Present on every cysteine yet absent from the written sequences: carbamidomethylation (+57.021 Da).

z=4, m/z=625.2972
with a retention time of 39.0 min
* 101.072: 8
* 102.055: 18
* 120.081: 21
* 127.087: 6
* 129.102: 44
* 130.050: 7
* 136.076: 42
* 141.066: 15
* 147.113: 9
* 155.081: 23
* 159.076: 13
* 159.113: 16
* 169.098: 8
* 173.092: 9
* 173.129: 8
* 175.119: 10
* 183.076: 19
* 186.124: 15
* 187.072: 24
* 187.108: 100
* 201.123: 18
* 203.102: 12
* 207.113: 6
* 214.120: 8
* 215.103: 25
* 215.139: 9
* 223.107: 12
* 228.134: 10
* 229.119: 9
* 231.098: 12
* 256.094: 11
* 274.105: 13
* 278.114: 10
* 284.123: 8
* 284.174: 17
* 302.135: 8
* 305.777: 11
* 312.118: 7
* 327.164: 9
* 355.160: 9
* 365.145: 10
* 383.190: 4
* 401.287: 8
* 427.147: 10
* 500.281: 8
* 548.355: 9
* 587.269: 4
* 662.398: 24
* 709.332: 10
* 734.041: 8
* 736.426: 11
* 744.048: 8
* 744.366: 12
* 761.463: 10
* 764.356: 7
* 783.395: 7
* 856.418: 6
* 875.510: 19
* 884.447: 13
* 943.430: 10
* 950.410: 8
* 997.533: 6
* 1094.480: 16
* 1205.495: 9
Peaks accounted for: 147.113 (y1), 284.174 (y2), 764.356 (y6), 950.410 (y8), 1094.480 (y10), 709.332 (y19³⁺), 187.072 (b2), 274.105 (b3), 587.269 (b6), 129.102 (y1-H2O), 1205.495 (y11-NH3), 256.094 (b3-H2O), 355.160 (b4-H2O), 159.076 (a2), 284.123 (internal-DSV-H2O), 302.135 (internal-DSV), 365.145 (internal-SYN), 101.072 (Imm-Q), 102.055 (Imm-E), 136.076 (Imm-Y)
Possible sequences:
1. ADSVVDLLSYNVQGSGETTYDHK: 90%
Modifications: none
Theoretical neutral mass: 2497.1609 Da
Precursor mass error: -0.5 ppm
Share of listed intensity explained: 33%
Bond coverage: 9 of 22
From protein: Apolipoprotein B-100 (APOB, P04114)
Precursor neutral mass: 2497.160 Da
Apparently also in the isolation window: TELRPGETLNVNFLLR, charge 3, m/z 624.68; its peaks: 175.119 (y1), 231.098 (b2), 401.287 (y3), 500.281 (b4), 548.355 (y4), 662.398 (y5), 875.510 (y7), 884.447 (b8), 997.533 (b9)

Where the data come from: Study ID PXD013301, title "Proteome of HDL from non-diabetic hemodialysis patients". The origin of the sample is Homo sapiens. The sample was digested using trypsin. What were the spectra measured on? Q Exactive.